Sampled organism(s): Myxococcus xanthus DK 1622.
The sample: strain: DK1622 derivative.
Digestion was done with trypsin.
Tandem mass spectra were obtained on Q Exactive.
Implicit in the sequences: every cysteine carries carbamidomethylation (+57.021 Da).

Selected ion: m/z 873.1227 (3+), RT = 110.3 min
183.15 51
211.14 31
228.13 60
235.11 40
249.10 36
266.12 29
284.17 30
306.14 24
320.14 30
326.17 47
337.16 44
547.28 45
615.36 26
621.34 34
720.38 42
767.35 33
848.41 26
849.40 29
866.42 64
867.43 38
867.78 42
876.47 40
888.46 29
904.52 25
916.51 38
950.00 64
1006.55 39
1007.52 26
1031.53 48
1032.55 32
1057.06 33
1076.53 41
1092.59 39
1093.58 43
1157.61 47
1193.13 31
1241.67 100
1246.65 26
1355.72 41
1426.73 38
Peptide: QHAPNAFVINVANPLDAMVFALHK
Confidence: fairly confident
PTMs: none | Intensity explained: 38% | Cleavages seen: 10 of 23 | From protein: Malate dehydrogenase (mdh, Q6ZZC6) | Species: Myxococcus xanthus | Order not shown by the fragments: Q1-H2, N5-V11, P14-L15, A17-V19, F20-L22, H23-K24
Explained peaks:
249.10	b2-NH3
266.12	b2
284.17	y2
320.14	b3-NH3
326.17	internal PLD
337.16	b3
615.36	y5
621.34	y11 2+
848.41	b8-NH3
916.51	y8
1031.53	y9
1092.59	y20 2+
1241.67	y11
1355.72	y12
1426.73	y13